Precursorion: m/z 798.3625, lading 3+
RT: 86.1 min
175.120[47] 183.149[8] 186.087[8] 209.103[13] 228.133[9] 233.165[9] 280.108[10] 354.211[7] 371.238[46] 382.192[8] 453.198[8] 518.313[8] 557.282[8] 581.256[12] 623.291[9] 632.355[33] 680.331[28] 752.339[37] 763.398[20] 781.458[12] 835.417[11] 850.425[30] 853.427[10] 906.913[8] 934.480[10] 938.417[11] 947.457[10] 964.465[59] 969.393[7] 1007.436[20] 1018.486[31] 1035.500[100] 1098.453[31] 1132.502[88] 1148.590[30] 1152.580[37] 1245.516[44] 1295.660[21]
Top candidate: AHTQANEWC[Carbamidomethyl]FIANSMNFPVR 0.90
Molecular formula: C105H153N31O30S2
Matched intensity: 66%
Bonds covered: 14 of 19
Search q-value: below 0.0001
Neutral mass: 2392.066 Da
Peak assignments: 175.12 (y1); 186.09 (internal AN); 209.10 (b2); 354.21 (y3-NH3); 371.24 (y3); 518.31 (y4); 623.29 (b6); 632.36 (y5); 752.34 (b7); 763.40 (y6); 850.43 (y7); 938.42 (b8); 947.46 (y8-NH3); 964.47 (y8); 1018.49 (y9-NH3); 1035.50 (y9); 1098.45 (b9); 1148.59 (y10); 1245.52 (b10); 1295.66 (y11)

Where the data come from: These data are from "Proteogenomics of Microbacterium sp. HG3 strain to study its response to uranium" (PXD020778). Taxonomy: Microbacterium sp. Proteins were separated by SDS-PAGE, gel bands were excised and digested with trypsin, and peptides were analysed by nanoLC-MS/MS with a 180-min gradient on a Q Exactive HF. Recorded for this sample: strain: HG3. Enzyme used for proteolysis: trypsin. Instrument for these spectra: Q Exactive HF.